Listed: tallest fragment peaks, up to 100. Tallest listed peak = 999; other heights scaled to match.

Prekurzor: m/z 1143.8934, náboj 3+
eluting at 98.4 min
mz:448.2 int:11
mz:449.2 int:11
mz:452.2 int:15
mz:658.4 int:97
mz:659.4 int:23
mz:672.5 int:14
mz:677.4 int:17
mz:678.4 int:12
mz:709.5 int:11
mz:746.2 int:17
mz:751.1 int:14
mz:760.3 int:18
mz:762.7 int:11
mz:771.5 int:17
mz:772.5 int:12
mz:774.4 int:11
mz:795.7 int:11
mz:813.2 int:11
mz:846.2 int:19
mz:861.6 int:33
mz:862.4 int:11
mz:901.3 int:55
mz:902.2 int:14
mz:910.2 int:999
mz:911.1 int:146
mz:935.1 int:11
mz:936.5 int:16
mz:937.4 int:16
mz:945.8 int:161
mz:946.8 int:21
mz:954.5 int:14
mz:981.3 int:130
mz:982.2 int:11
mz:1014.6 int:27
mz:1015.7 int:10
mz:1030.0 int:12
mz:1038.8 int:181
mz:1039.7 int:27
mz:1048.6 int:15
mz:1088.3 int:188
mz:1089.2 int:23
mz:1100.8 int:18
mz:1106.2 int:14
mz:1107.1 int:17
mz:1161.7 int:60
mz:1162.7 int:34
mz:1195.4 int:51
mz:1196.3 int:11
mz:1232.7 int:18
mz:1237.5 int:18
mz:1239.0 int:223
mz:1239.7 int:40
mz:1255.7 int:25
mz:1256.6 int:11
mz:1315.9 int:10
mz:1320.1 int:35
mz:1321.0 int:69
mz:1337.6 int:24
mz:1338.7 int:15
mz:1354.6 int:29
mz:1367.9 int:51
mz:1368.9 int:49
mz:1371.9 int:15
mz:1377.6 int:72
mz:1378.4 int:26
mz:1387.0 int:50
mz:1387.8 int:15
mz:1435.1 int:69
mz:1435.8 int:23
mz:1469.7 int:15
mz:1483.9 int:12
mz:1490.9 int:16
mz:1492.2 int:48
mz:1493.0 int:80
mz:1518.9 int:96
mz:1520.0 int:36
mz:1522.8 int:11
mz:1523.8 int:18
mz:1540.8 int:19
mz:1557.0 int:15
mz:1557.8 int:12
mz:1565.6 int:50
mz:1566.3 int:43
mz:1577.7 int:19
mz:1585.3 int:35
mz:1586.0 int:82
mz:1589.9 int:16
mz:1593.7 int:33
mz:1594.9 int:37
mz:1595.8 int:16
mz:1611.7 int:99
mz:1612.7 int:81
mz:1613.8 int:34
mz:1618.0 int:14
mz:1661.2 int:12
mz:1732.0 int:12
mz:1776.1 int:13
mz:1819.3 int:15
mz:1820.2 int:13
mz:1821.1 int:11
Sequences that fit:
- IFGEDDNYSDVVDAAPPTRPGAGAGSVLPLFPGK (good, 90%)
Chemical formula: C154H233N39O50 | Theoretical neutral mass: 3428.6888 Da | Precursor error: -8.9 ppm | Intensity explained: 59% | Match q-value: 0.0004 | Neutral mass: 3428.658 Da
Ion assignments: {"658.4": "y6+", "861.6": "y18++", "910.2": "y19++", "945.8": "y20++", "981.3": "y21++", "1014.6": "y10+", "1015.7": "y10+ 13C", "1038.8": "y22++", "1088.3": "y23++", "1195.4": "y25++", "1239.0": "y26++", "1255.7": "b11+", "1256.6": "b11+ 13C", "1320.1": "y27++", "1337.6": "b12-NH3+", "1338.7": "b12-NH3+ 13C", "1354.6": "b12+", "1367.9": "y15+", "1368.9": "y15+ 13C", "1387.0": "b28++", "1565.6": "b31++", "1585.3": "y32++", "1593.7": "b15-H2O+", "1611.7": "b15+", "1612.7": "b15+ 13C"}

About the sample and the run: Proteins were cut into peptides with trypsin. Setup: LTQ Orbitrap Velos, CID. Low-resolution MS/MS; allow 0.5 m/z on fragment masses.